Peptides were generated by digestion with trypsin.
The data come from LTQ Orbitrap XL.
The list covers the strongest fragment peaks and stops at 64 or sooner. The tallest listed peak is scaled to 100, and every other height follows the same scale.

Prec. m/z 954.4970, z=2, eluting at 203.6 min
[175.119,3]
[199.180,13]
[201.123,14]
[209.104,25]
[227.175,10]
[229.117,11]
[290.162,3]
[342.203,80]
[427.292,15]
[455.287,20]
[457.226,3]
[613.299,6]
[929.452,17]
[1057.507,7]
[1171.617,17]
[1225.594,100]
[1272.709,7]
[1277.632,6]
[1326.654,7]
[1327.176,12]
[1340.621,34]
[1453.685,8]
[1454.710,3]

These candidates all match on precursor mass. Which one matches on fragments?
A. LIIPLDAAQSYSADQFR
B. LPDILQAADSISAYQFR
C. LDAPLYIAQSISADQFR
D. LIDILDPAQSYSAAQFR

D

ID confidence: firm
Labelled peaks: y1+ = 175.119 | y8+ = 929.452 | y9+ = 1057.507 | y11+ = 1225.594 | y11++ = 613.299 | y12+ = 1340.621 | b2+ = 227.175 | b3+ = 342.203 | b4+ = 455.287 | a2+ = 199.180 | a4+ = 427.292 | int. ID-CO = 201.123 | int. ID = 229.117 | int. DILD = 457.226